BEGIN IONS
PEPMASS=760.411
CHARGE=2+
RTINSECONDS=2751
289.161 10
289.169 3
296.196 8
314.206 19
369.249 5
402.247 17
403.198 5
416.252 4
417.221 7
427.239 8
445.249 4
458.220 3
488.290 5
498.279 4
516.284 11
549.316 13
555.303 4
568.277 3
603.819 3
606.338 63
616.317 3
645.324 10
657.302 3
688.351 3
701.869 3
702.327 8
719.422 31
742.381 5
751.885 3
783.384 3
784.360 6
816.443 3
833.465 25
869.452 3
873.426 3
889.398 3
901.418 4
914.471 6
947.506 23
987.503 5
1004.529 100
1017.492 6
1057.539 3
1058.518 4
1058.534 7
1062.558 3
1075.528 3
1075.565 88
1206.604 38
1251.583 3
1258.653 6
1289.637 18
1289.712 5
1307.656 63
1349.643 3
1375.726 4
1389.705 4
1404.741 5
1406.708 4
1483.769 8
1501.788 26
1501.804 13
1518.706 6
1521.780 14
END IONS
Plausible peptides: {"LVTMAGNNLGFIGGR": "firm"}
Modified residues: none
Elemental formula: C66H110N20O19S
Calculated mass: 1518.7977 Da
Share of listed intensity explained: 76%
Cleavages seen: 12 of 14
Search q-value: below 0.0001
Source protein: Uncharacterized protein (D1632_14965, A0A3M7LBG2)
Organism: Chryseobacterium nematophagum
Precursor neutral mass: 1518.807 Da
Stretches of unproven order: G13-R15
Peak labels:
1004.529 → y10
1075.565 → y11
1307.656 → y13
606.338 → y6
1206.604 → y12
719.422 → y7
833.465 → y8
947.506 → y9
314.206 → b3
1289.637 → y13-H2O
402.247 → y4
549.316 → y5
516.284 → b5
289.161 → y3
645.324 → y13-H2O++
296.196 → b3-H2O
427.239 → b4-H2O
1058.534 → y11-NH3
914.471 → b9
784.360 → b8-NH3
488.290 → a5
987.503 → y10-NH3
1406.708 → y14
498.279 → b5-H2O
445.249 → b4
1389.705 → y14-NH3
555.303 → b6-H2O
816.443 → y8-NH3
783.384 → b8-H2O

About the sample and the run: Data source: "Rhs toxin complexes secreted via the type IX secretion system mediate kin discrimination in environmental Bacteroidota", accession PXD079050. Taxonomy: Chryseobacterium nematophagum. Sample details: material: culture supernatant (secreted proteins); time: overnight culture; extract: TCA precipitation. The proteins were cleaved with trypsin. The instrument in this experiment was timsTOF HT.